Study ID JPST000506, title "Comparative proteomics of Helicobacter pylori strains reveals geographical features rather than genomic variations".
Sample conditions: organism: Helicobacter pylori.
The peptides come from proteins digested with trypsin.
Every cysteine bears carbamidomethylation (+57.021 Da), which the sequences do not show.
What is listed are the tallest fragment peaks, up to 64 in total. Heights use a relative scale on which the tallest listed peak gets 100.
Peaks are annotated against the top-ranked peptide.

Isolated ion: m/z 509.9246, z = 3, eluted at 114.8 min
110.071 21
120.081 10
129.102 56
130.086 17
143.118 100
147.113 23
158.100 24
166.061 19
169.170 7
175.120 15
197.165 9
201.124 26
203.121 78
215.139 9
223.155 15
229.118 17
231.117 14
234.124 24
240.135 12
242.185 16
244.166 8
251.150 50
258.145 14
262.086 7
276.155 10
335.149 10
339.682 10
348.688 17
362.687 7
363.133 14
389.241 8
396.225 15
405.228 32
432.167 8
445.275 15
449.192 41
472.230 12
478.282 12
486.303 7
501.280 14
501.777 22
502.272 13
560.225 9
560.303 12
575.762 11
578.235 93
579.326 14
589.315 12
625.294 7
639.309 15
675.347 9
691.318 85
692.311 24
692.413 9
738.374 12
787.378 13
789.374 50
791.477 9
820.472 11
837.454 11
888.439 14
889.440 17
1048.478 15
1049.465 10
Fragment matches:
  110.071 Imm-H
  175.120 y1
  223.155 a2
  251.150 b2
  335.149 y2
  432.167 y3-NH3
  449.192 y3
  472.230 y11 3+
  560.225 y4-H2O
  578.235 y4
  639.309 y10 2+
  691.318 y5
  738.374 b6
  837.454 b7
  1048.478 y8
Candidate sequences:
1. LHTKEEVLENCR, very high, 99%
Elemental formula: C63H106N20O22S
Precursor error: +0.6 ppm
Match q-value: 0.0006
From protein: Aliphatic amidase (amiE, A0A2A6X245)